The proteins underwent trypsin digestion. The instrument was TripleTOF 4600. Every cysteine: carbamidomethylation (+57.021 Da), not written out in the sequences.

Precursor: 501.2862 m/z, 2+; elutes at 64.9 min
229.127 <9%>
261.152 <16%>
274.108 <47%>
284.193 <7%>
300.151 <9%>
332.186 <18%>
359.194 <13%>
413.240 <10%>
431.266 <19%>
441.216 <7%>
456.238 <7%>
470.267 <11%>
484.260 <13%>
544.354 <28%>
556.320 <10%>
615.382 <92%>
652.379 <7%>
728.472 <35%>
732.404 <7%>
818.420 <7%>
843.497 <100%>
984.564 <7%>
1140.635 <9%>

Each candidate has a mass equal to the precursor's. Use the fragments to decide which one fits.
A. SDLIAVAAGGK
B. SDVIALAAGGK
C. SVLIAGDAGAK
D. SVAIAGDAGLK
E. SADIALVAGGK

Option E. b and y ions matched: 2 for A, 2 for B, 0 for C, 0 for D and 8 for E.

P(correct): 99%
Peak assignments:
261.15: y(3)
274.11: b(3)
332.19: y(4)
413.24: y(9)-H2O++
431.27: y(5)
544.35: y(6)
615.38: y(7)
652.38: b(7)-H2O
728.47: y(8)
843.50: y(9)